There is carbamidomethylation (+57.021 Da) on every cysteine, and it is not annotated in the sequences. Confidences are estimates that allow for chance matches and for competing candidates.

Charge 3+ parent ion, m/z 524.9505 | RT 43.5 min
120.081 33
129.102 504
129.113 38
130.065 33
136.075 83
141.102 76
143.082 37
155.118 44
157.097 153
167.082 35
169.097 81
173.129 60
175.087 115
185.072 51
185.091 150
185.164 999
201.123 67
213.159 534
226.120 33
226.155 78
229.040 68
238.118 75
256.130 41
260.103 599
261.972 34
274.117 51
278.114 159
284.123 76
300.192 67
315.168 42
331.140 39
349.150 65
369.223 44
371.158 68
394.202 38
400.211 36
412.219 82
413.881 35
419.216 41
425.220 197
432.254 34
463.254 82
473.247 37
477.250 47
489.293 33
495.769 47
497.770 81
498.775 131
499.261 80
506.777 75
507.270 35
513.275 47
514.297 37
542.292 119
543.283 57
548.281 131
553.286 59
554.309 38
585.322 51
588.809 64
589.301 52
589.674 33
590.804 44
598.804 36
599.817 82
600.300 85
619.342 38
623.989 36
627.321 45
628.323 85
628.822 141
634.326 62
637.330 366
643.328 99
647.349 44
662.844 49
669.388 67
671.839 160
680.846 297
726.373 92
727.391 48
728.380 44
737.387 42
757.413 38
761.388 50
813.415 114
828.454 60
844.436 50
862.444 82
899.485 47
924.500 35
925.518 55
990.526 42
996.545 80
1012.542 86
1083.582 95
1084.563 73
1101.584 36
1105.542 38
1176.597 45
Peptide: VLSPADKTNVKAAW[+15.9949]G
Certainty: 0.75
Close rivals: none found
Observed mass: 1571.830 Da
Matched peaks: {"278.114": "y_2", "349.150": "y_3", "548.281": "y_5", "647.349": "y_6", "761.388": "y_7", "862.444": "y_8", "990.526": "y_9", "495.769": "y_9^2+", "1105.542": "y_10", "553.286": "y_10^2+", "1176.597": "y_11", "588.809": "y_11^2+", "637.330": "y_12^2+", "425.220": "y_12^3+", "680.846": "y_13^2+", "737.387": "y_14^2+", "213.159": "b_2", "300.192": "b_3", "513.275": "b_10^2+", "260.103": "y_2-H2O", "331.140": "y_3-H2O", "844.436": "y_8-H2O", "628.323": "y_12-H2O^2+", "628.822": "y_12-NH3^2+", "671.839": "y_13-H2O^2+", "728.380": "y_14-H2O^2+", "185.164": "a_2", "238.118": "internal-SPA-H2O", "256.130": "internal-SPA", "284.123": "internal-PAD", "315.168": "internal-ADK", "371.158": "internal-SPAD", "412.219": "internal-PADK", "473.247": "internal-KAAW[+15.9949]"}

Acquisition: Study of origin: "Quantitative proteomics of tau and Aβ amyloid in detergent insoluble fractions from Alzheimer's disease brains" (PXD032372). Source organism: Homo sapiens. Experimental condition: material: frontal cortex; clinical group: Alzheimer's disease. Proteins were subjected to digestion with Lys-N. Spectra from Orbitrap Eclipse, fragmentation method HCD.